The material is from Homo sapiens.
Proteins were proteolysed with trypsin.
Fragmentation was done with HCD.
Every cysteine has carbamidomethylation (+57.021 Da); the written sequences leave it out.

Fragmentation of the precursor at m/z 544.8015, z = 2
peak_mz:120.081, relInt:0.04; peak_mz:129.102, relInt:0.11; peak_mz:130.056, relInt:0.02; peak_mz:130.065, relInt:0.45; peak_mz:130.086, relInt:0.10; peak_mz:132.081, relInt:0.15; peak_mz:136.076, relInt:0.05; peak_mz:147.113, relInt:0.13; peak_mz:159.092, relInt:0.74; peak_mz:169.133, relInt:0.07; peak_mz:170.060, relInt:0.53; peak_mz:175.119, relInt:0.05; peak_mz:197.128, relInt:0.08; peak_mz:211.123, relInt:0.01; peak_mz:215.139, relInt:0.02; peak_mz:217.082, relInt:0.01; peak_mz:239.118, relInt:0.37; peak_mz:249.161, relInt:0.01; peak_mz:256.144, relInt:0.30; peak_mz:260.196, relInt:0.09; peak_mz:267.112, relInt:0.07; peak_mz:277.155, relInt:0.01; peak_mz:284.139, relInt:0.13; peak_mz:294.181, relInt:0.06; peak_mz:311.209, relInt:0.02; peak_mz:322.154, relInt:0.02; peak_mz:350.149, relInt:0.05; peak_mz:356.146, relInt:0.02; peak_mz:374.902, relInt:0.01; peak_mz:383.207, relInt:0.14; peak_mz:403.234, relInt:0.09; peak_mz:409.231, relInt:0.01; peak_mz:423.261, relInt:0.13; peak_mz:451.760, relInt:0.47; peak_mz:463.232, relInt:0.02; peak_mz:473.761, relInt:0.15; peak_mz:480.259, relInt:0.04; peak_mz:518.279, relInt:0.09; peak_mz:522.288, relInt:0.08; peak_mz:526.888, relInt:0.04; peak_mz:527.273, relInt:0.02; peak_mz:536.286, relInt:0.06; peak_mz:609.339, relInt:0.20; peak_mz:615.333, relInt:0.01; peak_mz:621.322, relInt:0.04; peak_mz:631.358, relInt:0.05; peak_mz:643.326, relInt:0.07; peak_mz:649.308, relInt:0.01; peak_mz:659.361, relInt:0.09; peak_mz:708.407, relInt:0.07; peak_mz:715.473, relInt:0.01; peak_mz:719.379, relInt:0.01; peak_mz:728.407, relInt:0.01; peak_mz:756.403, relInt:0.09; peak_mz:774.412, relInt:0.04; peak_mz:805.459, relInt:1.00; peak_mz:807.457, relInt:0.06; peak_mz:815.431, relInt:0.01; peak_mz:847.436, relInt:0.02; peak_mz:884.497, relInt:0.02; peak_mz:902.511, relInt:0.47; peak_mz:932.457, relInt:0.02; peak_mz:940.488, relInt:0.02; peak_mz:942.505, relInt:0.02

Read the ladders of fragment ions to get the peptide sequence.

The precursor sits at m/z 544.8015 with charge 2+, so the neutral mass is 1087.588 Da.

We read the y series from the C-terminus, starting from water plus a proton (19.018):
y1 147.113: +128.095 = K
y2 260.196: +113.083 = L/I
y3 423.261: +163.065 = Y
y4 609.339: +186.078 = W
y5 708.407: +99.068 = V
y6 805.459: +97.052 = P
y7 902.511: +97.052 = P
The gap from the last y ion to the whole peptide (MH+) is 186.08, which corresponds to W

b ions read from the N-terminal end; the starting point is a proton (1.007):
b2 284.139: +283.132 = a gap that fits P + W (order open)
b4 480.259: +196.120 = a gap that fits P + V (order open)

Record: peptide WPPVWYLK, matched; mass 1087.585 Da, calculated. Caveat: nothing in these steps tells L from I.

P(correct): 99%
Assigned peaks: 147.113 y1 | 260.196 y2 | 423.261 y3 | 609.339 y4 | 708.407 y5 | 805.459 y6 | 403.234 y6 2+ | 902.511 y7 | 451.760 y7 2+ | 284.139 b2 | 480.259 b4 | 129.102 y1-H2O | 130.086 y1-NH3 | 256.144 a2 | 536.286 precursor-NH3 2+ | 169.133 internal-PV-CO | 197.128 internal-PV | 249.161 internal-YL-CO | 277.155 internal-YL | 294.181 internal-PPV | 322.154 internal-WY-CO | 350.149 internal-WY | 383.207 internal-PVW | 463.232 internal-WYL | 643.326 internal-PPVWY | 756.403 internal-PPVWYL | 136.076 imm Y | 159.092 imm W